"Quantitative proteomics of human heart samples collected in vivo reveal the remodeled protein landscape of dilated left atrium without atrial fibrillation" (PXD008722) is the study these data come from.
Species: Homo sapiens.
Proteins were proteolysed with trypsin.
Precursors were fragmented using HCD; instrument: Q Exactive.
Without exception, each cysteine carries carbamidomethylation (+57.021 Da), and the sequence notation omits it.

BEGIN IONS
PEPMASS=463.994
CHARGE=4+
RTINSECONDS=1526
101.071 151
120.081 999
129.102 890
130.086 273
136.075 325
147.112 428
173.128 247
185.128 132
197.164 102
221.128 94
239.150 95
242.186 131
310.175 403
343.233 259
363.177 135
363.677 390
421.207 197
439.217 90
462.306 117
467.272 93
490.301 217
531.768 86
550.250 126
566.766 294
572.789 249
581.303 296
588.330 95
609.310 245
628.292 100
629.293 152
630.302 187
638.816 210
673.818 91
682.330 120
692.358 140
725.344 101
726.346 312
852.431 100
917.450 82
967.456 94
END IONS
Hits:
1. KITFSDVRPNQQEYK | secure
Mods: none
Elemental formula: C82H129N23O26
Explained intensity: 69%
Organism: Homo sapiens
Assignments:
147.112 y(1)
310.175 y(2)
439.217 y(3)
531.768 y(8)(2+)
581.303 y(9)(2+)
638.816 y(10)(2+)
682.330 y(11)(2+)
242.186 b(2)
343.233 b(3)
490.301 b(4)
692.358 b(6)
129.102 y(1)-H2O
130.086 y(1)-NH3
421.207 y(3)-H2O
550.250 y(4)-NH3
572.789 y(9)-NH3(2+)
630.302 y(10)-NH3(2+)
673.818 y(11)-NH3(2+)
462.306 a(4)
467.272 internal-VRPN
101.071 immonium Q
120.081 immonium F
136.075 immonium Y